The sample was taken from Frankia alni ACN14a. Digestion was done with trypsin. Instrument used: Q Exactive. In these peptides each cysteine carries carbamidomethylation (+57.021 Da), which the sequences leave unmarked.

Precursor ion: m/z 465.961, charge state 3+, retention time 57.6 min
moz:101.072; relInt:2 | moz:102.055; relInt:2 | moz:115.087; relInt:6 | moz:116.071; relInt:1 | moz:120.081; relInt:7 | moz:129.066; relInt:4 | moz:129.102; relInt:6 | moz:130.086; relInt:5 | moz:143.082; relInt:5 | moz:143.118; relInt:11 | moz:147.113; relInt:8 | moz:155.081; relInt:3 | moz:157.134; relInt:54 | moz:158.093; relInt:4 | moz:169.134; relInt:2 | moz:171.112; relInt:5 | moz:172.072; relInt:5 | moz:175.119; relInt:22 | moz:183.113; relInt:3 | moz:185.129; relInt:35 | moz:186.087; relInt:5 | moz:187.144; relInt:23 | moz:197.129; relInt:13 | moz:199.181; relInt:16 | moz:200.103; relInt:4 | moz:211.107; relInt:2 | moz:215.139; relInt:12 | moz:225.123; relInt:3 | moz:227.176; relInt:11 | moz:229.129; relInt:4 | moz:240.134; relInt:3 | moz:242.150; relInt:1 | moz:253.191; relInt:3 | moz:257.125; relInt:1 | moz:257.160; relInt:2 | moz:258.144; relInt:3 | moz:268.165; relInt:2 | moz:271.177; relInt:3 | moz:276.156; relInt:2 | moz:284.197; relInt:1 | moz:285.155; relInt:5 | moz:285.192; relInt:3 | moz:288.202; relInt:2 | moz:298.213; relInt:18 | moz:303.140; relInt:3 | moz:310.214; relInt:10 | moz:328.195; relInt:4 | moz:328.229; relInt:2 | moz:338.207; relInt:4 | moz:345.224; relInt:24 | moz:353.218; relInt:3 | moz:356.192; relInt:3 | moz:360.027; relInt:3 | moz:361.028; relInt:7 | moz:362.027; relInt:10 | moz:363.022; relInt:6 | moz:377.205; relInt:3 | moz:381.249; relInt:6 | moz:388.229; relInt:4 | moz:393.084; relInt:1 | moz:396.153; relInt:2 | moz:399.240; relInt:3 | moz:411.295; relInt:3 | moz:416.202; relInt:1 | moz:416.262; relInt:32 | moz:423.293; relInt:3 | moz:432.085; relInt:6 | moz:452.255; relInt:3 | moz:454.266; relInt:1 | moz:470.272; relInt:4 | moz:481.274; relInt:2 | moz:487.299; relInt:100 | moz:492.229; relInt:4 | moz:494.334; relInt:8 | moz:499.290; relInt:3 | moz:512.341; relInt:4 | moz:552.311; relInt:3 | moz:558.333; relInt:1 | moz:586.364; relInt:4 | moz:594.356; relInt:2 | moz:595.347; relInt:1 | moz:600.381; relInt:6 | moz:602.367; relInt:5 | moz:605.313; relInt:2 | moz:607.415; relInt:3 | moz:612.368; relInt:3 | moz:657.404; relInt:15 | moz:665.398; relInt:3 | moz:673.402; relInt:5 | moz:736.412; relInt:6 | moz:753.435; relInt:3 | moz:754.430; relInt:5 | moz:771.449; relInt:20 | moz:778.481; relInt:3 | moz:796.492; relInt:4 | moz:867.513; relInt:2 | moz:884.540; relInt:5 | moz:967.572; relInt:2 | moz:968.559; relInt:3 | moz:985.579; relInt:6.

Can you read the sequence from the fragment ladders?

Precursor record: m/z 465.961 | charge 3+ | neutral mass 1394.861 Da.

From the C-terminus, the y series, with water plus one proton (19.018) as its origin:
y1 175.119: +156.101 = R
y2 288.202: +113.083 = L/I
y3 345.224: +57.022 = G
y4 416.262: +71.038 = A
y5 487.299: +71.037 = A
y6 600.381: +113.082 = L/I
y7 657.404: +57.023 = G
y8 771.449: +114.045 = N
y10 985.579: +214.130 = tentatively L/I + T, order unknown
Last y ion to MH+: 410.29 = a stretch of undetermined residues

With a proton (1.007) as the starting point, the b ladder from the N-terminus reads:
b2 185.129: +184.122 = tentatively A + L/I, order unknown
b3 298.213: +113.084 = L/I
b4 411.295: +113.082 = L/I
b5 512.341: +101.046 = T
b? 796.492: +284.151 = tentatively Q + R, order unknown

b 512.341 plus y 771.449 differs from the neutral mass plus two protons by 113.09 = L/I

Combined: [184.122]LLTLNGLAAGLR. These steps give only the mass of each gap. Mass does not tell L from I, so L stands for either.

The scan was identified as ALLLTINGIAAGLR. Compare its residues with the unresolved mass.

184.122 = AL (calculated 184.121)
Calculated mass 1394.861 Da; observed 1394.861 Da.

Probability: 0.99
Labelled peaks: int(AG-CO) = 101.07, int(AA-CO) = 115.09, int(AG) = 129.07, int(AA) = 143.08, int(GI-CO) = 143.12, a2+ = 157.13, y1-NH3+ = 158.09, int(GI) = 171.11, int(NG) = 172.07, y1+ = 175.12, b2+ = 185.13, int(LT-CO) = 187.14, int(LT-H2O) = 197.13, int(LL-CO) = 199.18, int(AAG) = 200.10, int(LT) = 215.14, int(LL) = 227.18, int(GIA) = 242.15, y2-NH3+ = 271.18, int(ING) = 285.16, y2+ = 288.20, b3+ = 298.21, y3-NH3+ = 328.20, y3+ = 345.22, int(NGIA) = 356.19, b4+ = 411.30, y4+ = 416.26, y5-NH3+ = 470.27, y5+ = 487.30, b5-H2O+ = 494.33, b5+ = 512.34, y6+ = 600.38, b6-H2O+ = 607.42, y7+ = 657.40, y8+ = 771.45, b8-H2O+ = 778.48, b8+ = 796.49, y10-H2O+ = 967.57, y10-NH3+ = 968.56, y10+ = 985.58